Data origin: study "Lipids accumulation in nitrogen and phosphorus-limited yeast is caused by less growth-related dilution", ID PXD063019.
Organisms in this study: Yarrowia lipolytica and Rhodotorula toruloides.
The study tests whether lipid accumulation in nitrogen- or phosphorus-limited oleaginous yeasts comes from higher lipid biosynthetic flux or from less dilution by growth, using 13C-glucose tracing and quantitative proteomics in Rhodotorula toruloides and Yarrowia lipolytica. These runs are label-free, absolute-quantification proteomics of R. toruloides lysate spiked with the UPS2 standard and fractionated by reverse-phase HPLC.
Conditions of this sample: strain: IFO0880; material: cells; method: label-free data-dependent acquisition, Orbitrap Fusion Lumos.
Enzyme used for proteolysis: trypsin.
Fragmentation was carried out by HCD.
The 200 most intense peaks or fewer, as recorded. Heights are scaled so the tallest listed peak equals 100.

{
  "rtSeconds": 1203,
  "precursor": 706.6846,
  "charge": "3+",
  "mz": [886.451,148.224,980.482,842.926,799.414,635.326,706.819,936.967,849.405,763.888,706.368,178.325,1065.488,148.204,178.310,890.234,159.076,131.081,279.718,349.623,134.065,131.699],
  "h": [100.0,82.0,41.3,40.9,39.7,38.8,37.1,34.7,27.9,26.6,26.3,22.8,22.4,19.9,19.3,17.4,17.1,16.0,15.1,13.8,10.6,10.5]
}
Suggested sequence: SASTSSATRPPPSSAGPTTTTR (90%)
PTMs: none; Chemical formula: C85H144N28O35; Monoisotopic mass: 2117.0349 Da; Error: -1.4 ppm; Share of listed intensity explained: 56%; Bonds covered: 7 of 21; Source protein: BY PROTMAP: gi|647401328|emb|CDR47500.1| RHTO0S14e04324g1_1 [Rhodosporidium toruloides] (FGENESH: predicted gene_2.675, A0A0K3CAS6); Organism: Rhodotorula toruloides; Termini: one end was not made by the enzyme; Order taken from the database: S1-A2, T8-R9, P10-R22
Interpreted peaks:
131.081 a2
159.076 b2
635.326 y13^2+
763.888 y15^2+
799.414 y16^2+
842.926 y17^2+
849.405 b9
886.451 y18^2+
936.967 y19^2+
980.482 y20^2+